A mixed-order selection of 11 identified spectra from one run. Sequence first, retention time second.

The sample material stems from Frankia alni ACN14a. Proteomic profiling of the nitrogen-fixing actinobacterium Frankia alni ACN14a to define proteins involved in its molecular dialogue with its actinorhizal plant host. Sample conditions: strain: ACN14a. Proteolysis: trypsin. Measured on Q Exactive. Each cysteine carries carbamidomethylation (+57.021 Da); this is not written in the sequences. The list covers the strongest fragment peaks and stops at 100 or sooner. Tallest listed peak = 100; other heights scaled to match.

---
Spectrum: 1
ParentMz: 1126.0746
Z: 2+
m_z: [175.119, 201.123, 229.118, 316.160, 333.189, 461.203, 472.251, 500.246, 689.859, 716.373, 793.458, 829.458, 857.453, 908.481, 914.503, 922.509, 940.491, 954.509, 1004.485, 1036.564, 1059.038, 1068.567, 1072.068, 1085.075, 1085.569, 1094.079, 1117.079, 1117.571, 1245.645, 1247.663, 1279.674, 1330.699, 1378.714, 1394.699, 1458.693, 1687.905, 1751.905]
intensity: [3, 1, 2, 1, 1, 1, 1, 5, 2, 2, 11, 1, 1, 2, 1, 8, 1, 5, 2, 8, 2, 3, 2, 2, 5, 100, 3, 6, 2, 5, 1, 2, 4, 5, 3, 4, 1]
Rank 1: DIDRPFLM(ox)PIEDVFTITGR (99%)
Annotated peaks:
175.119: y(1)
201.123: a(2)
229.118: b(2)
316.160: y(3)-17
333.189: y(3)
472.251: a(4)
500.246: b(4)
793.458: y(7)
829.458: a(7)
857.453: b(7)
908.481: y(8)
922.509: y(16)-64^2+
940.491: b(8)-64
954.509: y(16)^2+
1004.485: b(8)
1036.564: y(18)-64^2+
1068.567: y(18)^2+
1094.079: parent-64^2+
1117.079: parent-18^2+
1117.571: parent-17^2+
1247.663: y(11)
1279.674: b(11)-64
1330.699: y(12)-64
1394.699: y(12)
1458.693: b(12)
1687.905: y(15)-64
1751.905: y(15)
RT: 59.9 min

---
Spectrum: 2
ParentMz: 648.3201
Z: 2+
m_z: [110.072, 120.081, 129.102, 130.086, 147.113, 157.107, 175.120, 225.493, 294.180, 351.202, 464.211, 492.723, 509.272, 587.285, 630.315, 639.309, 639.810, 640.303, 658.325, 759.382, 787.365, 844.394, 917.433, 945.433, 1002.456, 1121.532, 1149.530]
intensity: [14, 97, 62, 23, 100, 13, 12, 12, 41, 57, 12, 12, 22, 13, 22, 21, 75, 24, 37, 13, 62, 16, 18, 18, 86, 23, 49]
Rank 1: RGSASGAAEGTGFK (99%)
Annotated peaks:
120.081: imm. F
129.102: y(1)-18
130.086: y(1)-17
147.113: y(1)
294.180: y(2)
351.202: y(3)
464.211: b(11)-18^2+
492.723: b(12)-18^2+
509.272: y(5)
587.285: b(7)
639.309: parent-18^2+
639.810: parent-17^2+
658.325: b(8)
787.365: b(9)
844.394: b(10)
945.433: b(11)
1002.456: b(12)
1121.532: y(13)-18
1149.530: b(13)
RT: 12.1 min

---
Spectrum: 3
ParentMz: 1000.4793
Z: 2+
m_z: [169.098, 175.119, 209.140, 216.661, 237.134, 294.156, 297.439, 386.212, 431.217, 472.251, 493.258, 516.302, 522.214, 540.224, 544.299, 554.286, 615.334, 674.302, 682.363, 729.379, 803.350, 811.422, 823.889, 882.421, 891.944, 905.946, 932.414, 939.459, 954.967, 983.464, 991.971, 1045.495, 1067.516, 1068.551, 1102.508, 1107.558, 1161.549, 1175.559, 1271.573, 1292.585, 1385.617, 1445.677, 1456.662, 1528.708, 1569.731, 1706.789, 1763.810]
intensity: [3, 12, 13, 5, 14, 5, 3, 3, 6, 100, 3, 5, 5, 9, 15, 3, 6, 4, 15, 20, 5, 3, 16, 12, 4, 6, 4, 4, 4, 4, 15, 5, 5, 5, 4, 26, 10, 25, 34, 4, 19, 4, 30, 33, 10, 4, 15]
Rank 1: HVGHLANPELEESDPAER (99%)
Annotated peaks:
169.098: int. PA
175.119: y(1)
209.140: a(2)
237.134: b(2)
294.156: b(3)
431.217: b(4)
472.251: y(4)
516.302: a(5)
544.299: b(5)
615.334: b(6)
674.302: y(6)
729.379: b(7)
803.350: y(7)
882.421: y(16)^2+
932.414: y(8)
991.971: parent-17^2+
1045.495: y(9)
1068.551: b(10)
1271.573: y(11)
1385.617: y(12)
1456.662: y(13)
1528.708: b(14)
1569.731: y(14)
1706.789: y(15)
1763.810: y(16)
RT: 24.4 min

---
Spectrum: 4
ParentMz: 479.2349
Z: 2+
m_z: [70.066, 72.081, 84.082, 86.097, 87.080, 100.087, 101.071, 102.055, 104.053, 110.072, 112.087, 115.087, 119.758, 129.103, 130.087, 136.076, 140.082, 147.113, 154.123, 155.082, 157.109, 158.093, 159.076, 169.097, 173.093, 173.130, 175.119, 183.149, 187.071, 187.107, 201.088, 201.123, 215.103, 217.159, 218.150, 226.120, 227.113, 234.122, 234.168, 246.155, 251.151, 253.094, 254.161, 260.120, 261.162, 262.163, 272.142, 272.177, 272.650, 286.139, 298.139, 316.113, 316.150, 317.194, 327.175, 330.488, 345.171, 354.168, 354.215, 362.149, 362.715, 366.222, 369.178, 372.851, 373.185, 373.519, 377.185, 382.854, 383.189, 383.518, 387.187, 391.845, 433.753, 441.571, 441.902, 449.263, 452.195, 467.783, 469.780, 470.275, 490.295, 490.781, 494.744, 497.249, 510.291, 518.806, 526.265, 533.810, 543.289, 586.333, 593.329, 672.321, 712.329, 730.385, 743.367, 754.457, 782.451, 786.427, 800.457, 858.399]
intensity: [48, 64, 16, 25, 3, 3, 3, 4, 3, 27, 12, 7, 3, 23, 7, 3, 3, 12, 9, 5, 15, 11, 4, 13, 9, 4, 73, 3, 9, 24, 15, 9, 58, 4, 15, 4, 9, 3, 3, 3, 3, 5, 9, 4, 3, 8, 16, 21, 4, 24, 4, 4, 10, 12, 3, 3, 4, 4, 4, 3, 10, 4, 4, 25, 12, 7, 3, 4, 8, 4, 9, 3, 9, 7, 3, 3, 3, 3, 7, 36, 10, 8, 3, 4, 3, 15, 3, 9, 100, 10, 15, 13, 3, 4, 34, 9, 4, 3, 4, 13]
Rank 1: VDAEPEAAR (99%)
Annotated peaks:
70.066: imm. P
72.081: imm. V
102.055: imm. E
112.087: imm. R-17
157.109: y(1)-18
158.093: y(1)-17
159.076: int. DA-28
173.093: int. AE-28
175.119: y(1)
187.071: int. DA
187.107: a(2)
201.088: int. AE
215.103: b(2)
246.155: y(2)
286.139: b(3)
298.139: int. AEP
316.113: int. DAE
317.194: y(3)
369.178: int. PEAA
526.265: y(5)-17
543.289: y(5)
743.367: y(7)
858.399: y(8)
RT: 14.0 min

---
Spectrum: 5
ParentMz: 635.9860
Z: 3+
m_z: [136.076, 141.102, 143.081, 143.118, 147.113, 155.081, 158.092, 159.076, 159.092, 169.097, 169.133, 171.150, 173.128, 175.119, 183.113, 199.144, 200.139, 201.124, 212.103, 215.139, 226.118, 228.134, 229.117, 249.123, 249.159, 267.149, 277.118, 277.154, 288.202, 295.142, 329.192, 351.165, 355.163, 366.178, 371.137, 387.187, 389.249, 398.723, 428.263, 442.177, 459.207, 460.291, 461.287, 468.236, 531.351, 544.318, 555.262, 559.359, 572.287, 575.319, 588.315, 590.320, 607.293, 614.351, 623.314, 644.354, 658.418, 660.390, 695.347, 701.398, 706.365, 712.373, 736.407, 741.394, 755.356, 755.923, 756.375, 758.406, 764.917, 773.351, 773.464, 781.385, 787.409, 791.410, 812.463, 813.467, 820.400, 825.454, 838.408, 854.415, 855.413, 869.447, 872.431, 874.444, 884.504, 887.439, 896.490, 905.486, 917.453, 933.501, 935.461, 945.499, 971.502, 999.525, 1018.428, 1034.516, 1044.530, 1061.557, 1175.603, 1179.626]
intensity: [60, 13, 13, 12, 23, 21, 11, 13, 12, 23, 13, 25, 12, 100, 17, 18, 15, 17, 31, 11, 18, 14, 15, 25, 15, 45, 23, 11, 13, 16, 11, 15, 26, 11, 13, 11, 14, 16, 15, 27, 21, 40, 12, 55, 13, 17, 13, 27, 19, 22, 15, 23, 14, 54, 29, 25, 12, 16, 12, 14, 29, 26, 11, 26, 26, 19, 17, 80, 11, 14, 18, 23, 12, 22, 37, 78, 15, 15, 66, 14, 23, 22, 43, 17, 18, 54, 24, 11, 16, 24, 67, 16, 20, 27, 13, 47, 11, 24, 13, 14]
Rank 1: YLVLHDMVPGGTGYLDR (90%)
Annotated peaks:
136.076: imm. Y
158.092: y(1)-17
175.119: y(1)
212.103: int. PGG
249.159: a(2)
277.154: b(2)
366.178: int. LHD
468.236: y(9)^2+
623.314: y(5)
741.394: b(6)
781.385: y(7)
820.400: y(8)-18
838.408: y(8)
854.415: b(7)-18
872.431: b(7)
917.453: y(9)-18
935.461: y(9)
971.502: b(8)
1034.516: y(10)
RT: 51.2 min

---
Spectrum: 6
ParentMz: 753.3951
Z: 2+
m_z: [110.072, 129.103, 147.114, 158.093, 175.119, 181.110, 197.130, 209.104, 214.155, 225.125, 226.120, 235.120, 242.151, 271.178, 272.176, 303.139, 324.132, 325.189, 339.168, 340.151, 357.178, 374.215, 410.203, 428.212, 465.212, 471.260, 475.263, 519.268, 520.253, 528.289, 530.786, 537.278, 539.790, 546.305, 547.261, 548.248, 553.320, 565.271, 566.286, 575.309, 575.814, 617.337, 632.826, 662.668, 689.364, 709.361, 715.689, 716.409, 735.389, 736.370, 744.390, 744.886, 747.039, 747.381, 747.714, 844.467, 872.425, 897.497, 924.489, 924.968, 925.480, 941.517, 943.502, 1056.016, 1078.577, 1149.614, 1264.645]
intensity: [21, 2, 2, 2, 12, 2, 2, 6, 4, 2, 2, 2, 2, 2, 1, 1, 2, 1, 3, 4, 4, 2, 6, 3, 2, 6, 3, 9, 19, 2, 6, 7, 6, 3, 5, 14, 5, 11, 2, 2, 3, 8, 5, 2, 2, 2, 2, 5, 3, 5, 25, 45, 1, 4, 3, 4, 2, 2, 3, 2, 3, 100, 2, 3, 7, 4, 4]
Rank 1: QLDAHPQVAATAQR (99%)
Annotated peaks:
110.072: imm. H
158.093: y(1)-17
175.119: y(1)
181.110: int. AH-28
209.104: int. AH
214.155: a(2)
225.125: b(2)-17
226.120: int. PQ
235.120: int. HP
242.151: b(2)
324.132: int. DAH
325.189: int. PQV
339.168: b(3)-18
340.151: b(3)-17
357.178: b(3)
374.215: y(3)
410.203: b(4)-18
428.212: b(4)
471.260: y(9)^2+
475.263: y(4)
528.289: y(5)-18
530.786: y(10)-18^2+
537.278: a(5)
539.790: y(10)^2+
546.305: y(5)
547.261: b(5)-18
548.248: b(5)-17
565.271: b(5)
575.309: y(11)^2+
575.814: y(11)^2+ isotope
617.337: y(6)
632.826: y(12)^2+
689.364: y(13)^2+
716.409: y(7)
744.390: parent-18^2+
744.886: parent-17^2+
844.467: y(8)
872.425: b(8)-17
924.489: y(9)-17
941.517: y(9)
1078.577: y(10)
1149.614: y(11)
1264.645: y(12)
RT: 19.7 min

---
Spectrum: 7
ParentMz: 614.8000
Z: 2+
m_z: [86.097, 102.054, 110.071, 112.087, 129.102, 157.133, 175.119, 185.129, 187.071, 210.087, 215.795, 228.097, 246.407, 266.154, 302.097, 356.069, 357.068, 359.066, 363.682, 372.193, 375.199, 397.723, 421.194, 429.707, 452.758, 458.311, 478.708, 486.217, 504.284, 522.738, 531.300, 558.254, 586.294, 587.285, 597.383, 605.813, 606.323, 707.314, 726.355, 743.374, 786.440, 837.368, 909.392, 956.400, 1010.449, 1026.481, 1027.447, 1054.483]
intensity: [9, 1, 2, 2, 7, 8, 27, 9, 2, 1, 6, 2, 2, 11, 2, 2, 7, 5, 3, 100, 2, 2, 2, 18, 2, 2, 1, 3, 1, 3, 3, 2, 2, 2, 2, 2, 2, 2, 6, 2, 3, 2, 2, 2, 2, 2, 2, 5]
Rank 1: LAADDPDRAER (99%)
Annotated peaks:
86.097: imm. L/I
102.054: imm. E
112.087: imm. R-17
157.133: a(2)
175.119: y(1)
185.129: b(2)
187.071: int. AD
302.097: int. ADD
363.682: y(6)-17^2+
372.193: y(6)^2+
375.199: y(3)
421.194: y(7)-17^2+
429.707: y(7)^2+
478.708: y(8)-17^2+
486.217: b(5)
522.738: y(9)^2+
531.300: y(4)
558.254: y(10)^2+
726.355: y(6)-17
743.374: y(6)
837.368: b(8)-17
956.400: y(8)-17
1026.481: a(10)
1027.447: y(9)-17
1054.483: b(10)
RT: 12.6 min

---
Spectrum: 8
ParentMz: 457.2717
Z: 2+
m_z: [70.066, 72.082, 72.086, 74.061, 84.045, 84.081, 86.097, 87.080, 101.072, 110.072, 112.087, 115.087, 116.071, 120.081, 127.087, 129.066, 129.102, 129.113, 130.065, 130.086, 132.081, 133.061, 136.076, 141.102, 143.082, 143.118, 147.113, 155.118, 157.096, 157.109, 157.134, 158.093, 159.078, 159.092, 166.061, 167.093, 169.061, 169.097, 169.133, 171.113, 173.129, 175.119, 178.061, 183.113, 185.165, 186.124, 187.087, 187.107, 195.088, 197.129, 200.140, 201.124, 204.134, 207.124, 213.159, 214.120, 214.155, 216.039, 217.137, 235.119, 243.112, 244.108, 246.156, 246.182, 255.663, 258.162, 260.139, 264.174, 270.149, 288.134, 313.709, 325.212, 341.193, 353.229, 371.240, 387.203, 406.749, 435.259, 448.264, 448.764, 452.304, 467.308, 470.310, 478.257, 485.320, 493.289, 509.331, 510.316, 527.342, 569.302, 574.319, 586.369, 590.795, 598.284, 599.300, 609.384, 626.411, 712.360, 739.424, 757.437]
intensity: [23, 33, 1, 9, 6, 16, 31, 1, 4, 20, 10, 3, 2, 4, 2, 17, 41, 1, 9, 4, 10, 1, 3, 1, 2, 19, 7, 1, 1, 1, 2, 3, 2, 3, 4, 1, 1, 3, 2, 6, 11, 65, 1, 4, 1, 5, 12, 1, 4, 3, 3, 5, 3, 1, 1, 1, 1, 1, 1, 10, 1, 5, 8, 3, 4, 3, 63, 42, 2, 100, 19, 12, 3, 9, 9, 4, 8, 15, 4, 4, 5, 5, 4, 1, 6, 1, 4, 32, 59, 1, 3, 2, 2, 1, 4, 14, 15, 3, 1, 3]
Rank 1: TWVPVRR (95%)
Annotated peaks:
70.066: imm. P
72.082: imm. V
74.061: a(1)
112.087: imm. R-17
129.113: imm. R
157.109: y(1)-18
158.093: y(1)-17
159.092: imm. W
169.133: int. VP-28
175.119: y(1)
197.129: int. VP
255.663: y(4)-17^2+
260.139: a(2)
264.174: y(4)^2+
288.134: b(2)
313.709: y(5)^2+
353.229: int. PVR
387.203: b(3)
406.749: y(6)^2+
448.264: parent-18^2+
448.764: parent-17^2+
509.331: y(4)-18
510.316: y(4)-17
527.342: y(4)
609.384: y(5)-17
626.411: y(5)
739.424: b(6)
RT: 23.1 min

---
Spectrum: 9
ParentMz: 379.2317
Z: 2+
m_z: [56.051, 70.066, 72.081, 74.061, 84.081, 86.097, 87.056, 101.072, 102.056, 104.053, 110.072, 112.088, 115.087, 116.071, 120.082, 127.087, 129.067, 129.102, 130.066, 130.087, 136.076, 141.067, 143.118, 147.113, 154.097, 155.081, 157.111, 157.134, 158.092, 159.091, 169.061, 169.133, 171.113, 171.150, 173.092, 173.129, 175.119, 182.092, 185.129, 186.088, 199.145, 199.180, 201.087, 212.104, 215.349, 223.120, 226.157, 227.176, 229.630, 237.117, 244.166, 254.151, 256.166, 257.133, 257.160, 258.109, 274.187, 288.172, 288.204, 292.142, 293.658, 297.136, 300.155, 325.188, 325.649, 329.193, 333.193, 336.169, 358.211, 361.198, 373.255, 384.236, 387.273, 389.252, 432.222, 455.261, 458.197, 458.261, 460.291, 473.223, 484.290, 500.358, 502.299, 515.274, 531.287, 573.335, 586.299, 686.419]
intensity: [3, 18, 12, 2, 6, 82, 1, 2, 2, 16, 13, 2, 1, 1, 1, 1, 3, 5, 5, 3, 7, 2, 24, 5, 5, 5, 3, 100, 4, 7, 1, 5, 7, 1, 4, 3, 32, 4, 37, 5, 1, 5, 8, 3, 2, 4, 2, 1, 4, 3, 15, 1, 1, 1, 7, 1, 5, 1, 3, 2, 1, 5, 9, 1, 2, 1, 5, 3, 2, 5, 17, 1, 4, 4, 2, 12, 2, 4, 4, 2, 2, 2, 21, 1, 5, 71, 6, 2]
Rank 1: ALAEVVR (99%)
Annotated peaks:
72.081: imm. V
86.097: imm. L/I
102.056: imm. E
112.088: imm. R-17
157.134: a(2)
158.092: y(1)-17
171.150: int. VV-28
173.092: int. AE-28
175.119: y(1)
185.129: b(2)
199.145: int. VV
201.087: int. AE
256.166: b(3)
257.160: y(2)-17
274.187: y(2)
300.155: int. AEV
373.255: y(3)
484.290: y(4)-18
502.299: y(4)
573.335: y(5)
686.419: y(6)
RT: 25.2 min

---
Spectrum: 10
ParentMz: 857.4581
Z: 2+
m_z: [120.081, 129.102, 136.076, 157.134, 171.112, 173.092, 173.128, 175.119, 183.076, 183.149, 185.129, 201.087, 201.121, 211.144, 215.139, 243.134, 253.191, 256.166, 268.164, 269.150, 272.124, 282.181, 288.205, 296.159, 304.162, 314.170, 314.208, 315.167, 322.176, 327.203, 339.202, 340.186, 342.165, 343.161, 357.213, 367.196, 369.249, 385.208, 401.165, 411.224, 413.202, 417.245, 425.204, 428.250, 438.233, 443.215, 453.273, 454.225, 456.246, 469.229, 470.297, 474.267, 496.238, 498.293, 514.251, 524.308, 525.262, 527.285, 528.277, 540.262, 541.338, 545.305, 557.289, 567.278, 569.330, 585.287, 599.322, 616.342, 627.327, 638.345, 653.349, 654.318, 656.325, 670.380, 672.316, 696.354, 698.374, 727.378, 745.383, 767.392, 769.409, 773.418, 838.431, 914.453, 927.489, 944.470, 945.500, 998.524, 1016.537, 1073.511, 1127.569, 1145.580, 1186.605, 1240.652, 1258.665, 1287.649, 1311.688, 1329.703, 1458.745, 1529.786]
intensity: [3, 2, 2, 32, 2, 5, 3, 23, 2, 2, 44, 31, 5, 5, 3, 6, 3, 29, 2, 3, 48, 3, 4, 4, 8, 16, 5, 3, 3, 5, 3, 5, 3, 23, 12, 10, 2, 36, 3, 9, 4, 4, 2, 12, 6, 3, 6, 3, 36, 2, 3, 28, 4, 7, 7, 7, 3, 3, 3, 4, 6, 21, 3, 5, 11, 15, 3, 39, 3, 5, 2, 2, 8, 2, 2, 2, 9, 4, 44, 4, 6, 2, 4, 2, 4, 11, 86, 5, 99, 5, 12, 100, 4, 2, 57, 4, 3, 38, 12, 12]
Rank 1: AIAEALEASLEAAGLER (99%)
Annotated peaks:
157.134: a(2)
171.112: int. GL
173.092: int. AE-28
175.119: y(1)
183.076: int. AE-18
185.129: b(2)
201.087: int. AE
215.139: int. LE-28
243.134: int. LE
256.166: b(3)
272.124: int. AEA
296.159: int. IAE-18
304.162: y(2)
314.170: int. IAE
357.213: a(4)
367.196: b(4)-18
385.208: b(4)
417.245: y(3)
428.250: a(5)
438.233: b(5)-18
443.215: int. EALE
456.246: b(5)
474.267: y(4)
528.277: y(5)-17
541.338: a(6)
545.305: y(5)
569.330: b(6)
616.342: y(6)
670.380: a(7)
698.374: b(7)
727.378: y(7)-18
745.383: y(7)
769.409: b(8)
838.431: b(9)-18
927.489: y(9)-18
945.500: y(9)
998.524: y(10)-18
1016.537: y(10)
1127.569: y(11)-18
1145.580: y(11)
1240.652: b(13)
1258.665: y(12)
1311.688: y(13)-18
1329.703: y(13)
1458.745: y(14)
1529.786: y(15)
RT: 58.5 min

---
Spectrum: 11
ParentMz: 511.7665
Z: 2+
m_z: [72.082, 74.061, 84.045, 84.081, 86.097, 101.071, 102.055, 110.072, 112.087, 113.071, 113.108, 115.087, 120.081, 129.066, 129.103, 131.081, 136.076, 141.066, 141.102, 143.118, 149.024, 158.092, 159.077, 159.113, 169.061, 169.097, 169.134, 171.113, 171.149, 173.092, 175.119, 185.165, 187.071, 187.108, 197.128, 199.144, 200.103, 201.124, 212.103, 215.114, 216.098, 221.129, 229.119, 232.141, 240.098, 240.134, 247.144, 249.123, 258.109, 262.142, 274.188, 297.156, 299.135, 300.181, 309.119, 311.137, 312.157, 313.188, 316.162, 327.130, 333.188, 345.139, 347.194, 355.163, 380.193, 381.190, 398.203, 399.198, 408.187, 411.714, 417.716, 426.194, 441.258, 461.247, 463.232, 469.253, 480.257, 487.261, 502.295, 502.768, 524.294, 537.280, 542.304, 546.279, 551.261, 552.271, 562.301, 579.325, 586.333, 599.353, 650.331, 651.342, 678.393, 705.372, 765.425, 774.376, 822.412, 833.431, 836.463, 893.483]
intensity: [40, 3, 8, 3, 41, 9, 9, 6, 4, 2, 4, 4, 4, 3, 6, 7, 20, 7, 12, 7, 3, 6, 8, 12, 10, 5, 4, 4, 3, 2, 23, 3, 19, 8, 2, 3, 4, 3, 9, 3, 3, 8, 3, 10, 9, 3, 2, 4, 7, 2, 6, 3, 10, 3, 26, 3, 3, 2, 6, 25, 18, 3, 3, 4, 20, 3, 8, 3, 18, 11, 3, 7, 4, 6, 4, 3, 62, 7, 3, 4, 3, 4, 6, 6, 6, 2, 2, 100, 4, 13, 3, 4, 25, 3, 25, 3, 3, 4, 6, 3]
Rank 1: EGASVVFTGR (99%)
Annotated peaks:
72.082: imm. V
74.061: imm. T
84.045: imm. E-18
101.071: int. GA-28
102.055: a(1)
112.087: imm. R-17
120.081: imm. F
129.066: int. GA
158.092: y(1)-17
159.077: a(2)
159.113: int. SV-28
169.061: b(2)-18
169.097: int. SV-18
171.149: int. VV-28
175.119: y(1)
187.071: b(2)
187.108: int. SV
199.144: int. VV
215.114: y(2)-17
216.098: int. GAS
221.129: int. FT-28
232.141: y(2)
240.098: b(3)-18
247.144: int. VF
249.123: int. FT
258.109: b(3)
316.162: y(3)-17
327.130: b(4)-18
333.188: y(3)
345.139: b(4)
463.232: y(4)-17
480.257: y(4)
562.301: y(5)-17
579.325: y(5)
678.393: y(6)
765.425: y(7)
836.463: y(8)
893.483: y(9)
Probable second peptide in the scan: RVGGATYQVPVEVR/3 at m/z 510.95, with y(2) 274.188, b(5) 441.258, y(4) 502.295, b(6) 542.304, y(5) 599.353, b(7) 705.372, b(8) 833.431
RT: 32.1 min